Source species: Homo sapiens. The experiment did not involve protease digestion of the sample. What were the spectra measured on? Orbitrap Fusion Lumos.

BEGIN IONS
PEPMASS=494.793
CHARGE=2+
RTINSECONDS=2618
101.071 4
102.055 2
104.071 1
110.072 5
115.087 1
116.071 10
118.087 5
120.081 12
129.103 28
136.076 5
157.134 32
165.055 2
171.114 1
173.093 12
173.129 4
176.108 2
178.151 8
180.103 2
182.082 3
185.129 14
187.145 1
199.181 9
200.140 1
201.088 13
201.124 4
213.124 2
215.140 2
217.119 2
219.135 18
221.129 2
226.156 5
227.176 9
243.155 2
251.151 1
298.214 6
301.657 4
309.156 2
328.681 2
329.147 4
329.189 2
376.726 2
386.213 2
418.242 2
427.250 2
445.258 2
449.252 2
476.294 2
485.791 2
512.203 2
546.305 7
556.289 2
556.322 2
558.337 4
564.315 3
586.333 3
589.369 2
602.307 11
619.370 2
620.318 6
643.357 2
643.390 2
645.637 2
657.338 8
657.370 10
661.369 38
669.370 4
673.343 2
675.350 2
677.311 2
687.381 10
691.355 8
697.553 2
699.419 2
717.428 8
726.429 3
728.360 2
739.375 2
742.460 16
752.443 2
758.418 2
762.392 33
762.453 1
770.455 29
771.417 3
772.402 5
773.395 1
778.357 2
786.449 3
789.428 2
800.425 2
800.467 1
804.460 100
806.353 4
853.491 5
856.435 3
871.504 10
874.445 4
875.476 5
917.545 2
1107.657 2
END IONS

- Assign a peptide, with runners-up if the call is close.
  1. ALSQRTITV: 99%

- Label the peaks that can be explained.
  m/z 118.087: y1
m/z 219.135: y2
m/z 589.369: y5
m/z 717.428: y6
m/z 804.460: y7
m/z 917.545: y8
m/z 185.129: b2
m/z 556.322: b5
m/z 657.370: b6
m/z 329.189: b6++
m/z 770.455: b7
m/z 871.504: b8
m/z 201.124: y2-H2O
m/z 699.419: y6-H2O
m/z 786.449: y7-H2O
m/z 752.443: b7-H2O
m/z 376.726: b7-H2O++
m/z 853.491: b8-H2O
m/z 427.250: b8-H2O++
m/z 157.134: a2
m/z 742.460: a7
m/z 485.791: precursor-H2O++
m/z 101.071: Imm-Q